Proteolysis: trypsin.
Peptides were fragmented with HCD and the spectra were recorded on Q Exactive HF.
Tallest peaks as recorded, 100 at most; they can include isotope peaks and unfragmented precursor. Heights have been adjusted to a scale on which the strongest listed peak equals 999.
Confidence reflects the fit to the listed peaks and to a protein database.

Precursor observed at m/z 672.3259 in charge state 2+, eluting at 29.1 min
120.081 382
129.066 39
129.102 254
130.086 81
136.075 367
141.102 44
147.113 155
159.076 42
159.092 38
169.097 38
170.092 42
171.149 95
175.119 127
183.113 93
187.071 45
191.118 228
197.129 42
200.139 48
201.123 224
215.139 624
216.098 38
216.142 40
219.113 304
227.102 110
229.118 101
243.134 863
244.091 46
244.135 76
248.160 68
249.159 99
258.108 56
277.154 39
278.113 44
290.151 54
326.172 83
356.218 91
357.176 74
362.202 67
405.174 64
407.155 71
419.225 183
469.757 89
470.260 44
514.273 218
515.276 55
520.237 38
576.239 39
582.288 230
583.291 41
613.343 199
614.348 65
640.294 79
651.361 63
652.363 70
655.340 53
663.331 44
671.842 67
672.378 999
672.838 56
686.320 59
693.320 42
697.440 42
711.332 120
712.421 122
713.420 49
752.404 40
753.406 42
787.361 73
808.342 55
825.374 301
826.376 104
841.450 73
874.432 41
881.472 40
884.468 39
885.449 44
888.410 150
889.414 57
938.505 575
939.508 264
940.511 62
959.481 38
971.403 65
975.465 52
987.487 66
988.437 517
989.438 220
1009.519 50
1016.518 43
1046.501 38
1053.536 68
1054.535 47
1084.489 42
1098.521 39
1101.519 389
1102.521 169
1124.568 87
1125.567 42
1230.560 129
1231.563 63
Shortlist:
1. IEIYNEYGNTK (very high)
Formula: C60H90N14O21 | Error: -2.4 ppm | Intensity explained: 46% | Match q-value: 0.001 | Order not fixed by the main ion series: none
Assigned peaks: 129.10 (y1-H2O) | 130.09 (y1-NH3) | 136.08 (imm(Y)) | 147.11 (y1) | 215.14 (a2) | 216.10 (internal-NT) | 216.14 (a2 M+1) | 243.13 (b2) | 244.09 (internal-NE) | 244.14 (b2 M+1) | 248.16 (y2) | 249.16 (internal-IY-CO) | 277.15 (internal-IY) | 278.11 (internal-YN) | 356.22 (b3) | 362.20 (y3) | 407.16 (internal-YNE) | 419.23 (y4) | 520.24 (internal-EIYN) | 582.29 (y5) | 583.29 (y5 M+1) | 693.32 (y6-H2O) | 711.33 (y6) | 808.34 (y7-NH3) | 825.37 (y7) | 826.38 (y7 M+1) | 971.40 (y8-NH3) | 988.44 (y8) | 989.44 (y8 M+1) | 1084.49 (y9-NH3) | 1101.52 (y9) | 1102.52 (y9 M+1) | 1230.56 (y10) | 1231.56 (y10 M+1)